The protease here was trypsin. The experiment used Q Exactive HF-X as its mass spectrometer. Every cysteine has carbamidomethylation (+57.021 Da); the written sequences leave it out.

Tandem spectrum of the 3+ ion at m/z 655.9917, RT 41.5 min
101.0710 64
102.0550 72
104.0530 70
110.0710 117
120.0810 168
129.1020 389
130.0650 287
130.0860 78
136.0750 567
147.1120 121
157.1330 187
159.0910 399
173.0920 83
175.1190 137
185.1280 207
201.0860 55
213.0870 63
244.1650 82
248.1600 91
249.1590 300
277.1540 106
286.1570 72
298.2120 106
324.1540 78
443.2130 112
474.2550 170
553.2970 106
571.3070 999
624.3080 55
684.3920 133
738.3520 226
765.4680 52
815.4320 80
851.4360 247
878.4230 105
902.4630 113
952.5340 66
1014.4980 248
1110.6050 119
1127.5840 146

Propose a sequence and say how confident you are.
1. YLDKTEQWSMLPPETK (almost certain, 99%)

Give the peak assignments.
101.0710 immonium Q, 102.0550 immonium E, 104.0530 immonium M, 129.1020 y1-H2O, 130.0860 y1-NH3, 136.0750 immonium Y, 147.1120 y1, 159.0910 immonium W, 248.1600 y2, 249.1590 a2, 277.1540 b2, 286.1570 y5++, 324.1540 internal-PPE, 474.2550 y4, 553.2970 y5-H2O, 571.3070 y5, 684.3920 y6, 738.3520 b12-NH3++, 815.4320 y7, 878.4230 b7, 902.4630 y8
Probably co-isolated: AILYLNTGYQR (2+, m/z 656.36): 175.1190 y1, 185.1280 b2, 298.2120 b3, 624.3080 y5, 851.4360 y7, 1014.4980 y8, 1127.5840 y9